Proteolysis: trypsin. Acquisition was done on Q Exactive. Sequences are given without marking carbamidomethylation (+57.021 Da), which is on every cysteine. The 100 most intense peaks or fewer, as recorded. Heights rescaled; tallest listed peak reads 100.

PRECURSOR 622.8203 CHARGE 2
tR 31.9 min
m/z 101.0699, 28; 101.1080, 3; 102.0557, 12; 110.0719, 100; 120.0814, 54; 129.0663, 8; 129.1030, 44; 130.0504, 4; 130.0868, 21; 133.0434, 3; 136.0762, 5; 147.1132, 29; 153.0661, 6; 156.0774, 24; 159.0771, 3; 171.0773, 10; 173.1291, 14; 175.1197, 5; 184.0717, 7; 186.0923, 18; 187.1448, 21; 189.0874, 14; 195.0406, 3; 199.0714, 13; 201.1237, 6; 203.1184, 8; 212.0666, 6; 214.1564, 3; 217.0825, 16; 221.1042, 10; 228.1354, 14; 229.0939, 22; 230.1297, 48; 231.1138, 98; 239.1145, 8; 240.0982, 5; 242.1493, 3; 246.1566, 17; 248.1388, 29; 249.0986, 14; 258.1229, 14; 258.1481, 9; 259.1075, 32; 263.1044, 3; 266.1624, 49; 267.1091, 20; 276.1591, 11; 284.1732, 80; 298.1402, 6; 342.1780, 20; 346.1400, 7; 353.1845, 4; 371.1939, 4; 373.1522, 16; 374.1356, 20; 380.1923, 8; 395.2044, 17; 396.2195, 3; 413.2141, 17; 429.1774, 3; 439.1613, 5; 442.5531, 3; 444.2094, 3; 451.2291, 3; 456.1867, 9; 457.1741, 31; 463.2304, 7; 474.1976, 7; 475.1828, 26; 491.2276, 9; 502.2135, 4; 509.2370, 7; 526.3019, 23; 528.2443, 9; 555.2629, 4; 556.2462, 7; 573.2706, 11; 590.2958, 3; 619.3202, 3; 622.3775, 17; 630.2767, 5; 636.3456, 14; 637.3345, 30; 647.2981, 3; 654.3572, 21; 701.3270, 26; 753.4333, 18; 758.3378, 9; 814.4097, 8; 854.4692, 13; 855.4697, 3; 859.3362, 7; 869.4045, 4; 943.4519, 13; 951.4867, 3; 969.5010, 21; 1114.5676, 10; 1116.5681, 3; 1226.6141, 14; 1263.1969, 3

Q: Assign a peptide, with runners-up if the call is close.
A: QFDTVQLEHK, probability 99%

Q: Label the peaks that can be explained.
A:
* 147.1132 = y1
* 284.1732 = y2
* 413.2141 = y3
* 526.3019 = y4
* 654.3572 = y5
* 753.4333 = y6
* 854.4692 = y7
* 969.5010 = y8
* 1116.5681 = y9
* 129.1030 = y1-18
* 130.0868 = y1-17
* 266.1624 = y2-18
* 395.2044 = y3-18
* 636.3456 = y5-18
* 637.3345 = y5-17
* 951.4867 = y8-18
* 258.1229 = b2-18
* 259.1075 = b2-17
* 373.1522 = b3-18
* 374.1356 = b3-17
* 474.1976 = b4-18
* 475.1828 = b4-17
* 573.2706 = b5-18
* 701.3270 = b6-18
* 814.4097 = b7-18
* 943.4519 = b8-18
* 101.0699 = a1
* 248.1388 = a2
* 173.1291 = internal TV-28
* 189.0874 = internal DT-28
* 199.0714 = internal DT-18
* 201.1237 = internal TV
* 214.1564 = internal QL-28
* 217.0825 = internal DT
* 228.1354 = internal VQ
* 239.1145 = internal EH-28
* 242.1493 = internal QL
* 249.0986 = internal EH-18
* 263.1044 = internal FD
* 267.1091 = internal EH
* 353.1845 = internal QLE-18
* 371.1939 = internal QLE
* 380.1923 = internal LEH
* 444.2094 = internal DTVQ
* 101.1080 = imm K
* 102.0557 = imm E
* 110.0719 = imm H
* 120.0814 = imm F
* 855.4697 = y7 isotope